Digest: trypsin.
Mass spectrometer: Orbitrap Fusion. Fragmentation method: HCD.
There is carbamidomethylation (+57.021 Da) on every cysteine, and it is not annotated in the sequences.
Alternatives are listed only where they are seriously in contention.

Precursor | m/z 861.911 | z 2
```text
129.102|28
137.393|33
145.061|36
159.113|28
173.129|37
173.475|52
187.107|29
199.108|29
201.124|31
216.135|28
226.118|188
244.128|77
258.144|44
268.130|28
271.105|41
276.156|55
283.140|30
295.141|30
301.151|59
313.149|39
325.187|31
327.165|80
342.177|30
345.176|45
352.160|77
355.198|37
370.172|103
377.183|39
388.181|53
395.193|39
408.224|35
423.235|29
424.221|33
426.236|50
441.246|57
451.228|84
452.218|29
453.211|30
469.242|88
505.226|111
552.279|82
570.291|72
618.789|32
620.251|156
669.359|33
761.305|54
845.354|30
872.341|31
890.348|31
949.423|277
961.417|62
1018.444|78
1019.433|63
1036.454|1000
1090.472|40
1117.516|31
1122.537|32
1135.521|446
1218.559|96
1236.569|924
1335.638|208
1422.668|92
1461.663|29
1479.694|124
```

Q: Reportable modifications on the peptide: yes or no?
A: Yes, this peptide has a diglycine remnant of ubiquitin on K11.

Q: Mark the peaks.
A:
276.156 y2
505.226 y4
620.251 y5
949.423 y7
1036.454 y8
1135.521 y9
1236.569 y10
618.789 y10^2+
1335.638 y11
1422.668 y12
1479.694 y13
145.061 b2
244.128 b3
301.151 b4
388.181 b5
129.102 y1-H2O
258.144 y2-H2O
1018.444 y8-H2O
1019.433 y8-NH3
1117.516 y9-H2O
1218.559 y10-H2O
226.118 b3-H2O
283.140 b4-H2O
370.172 b5-H2O
469.242 b6-H2O
570.291 b7-H2O
669.359 b8-H2O
216.135 a3
159.113 SV-CO internal
173.129 VT-CO internal
187.107 SV internal
201.124 VT internal
345.176 GSVT internal

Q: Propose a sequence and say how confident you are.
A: GSVGSVTVSSK(+114.04)DNDEK
Est. probability: 0.99
Runners-up: none

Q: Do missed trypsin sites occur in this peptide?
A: Zero missed sites.

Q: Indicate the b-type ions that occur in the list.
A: b2, b3, b4 and b5.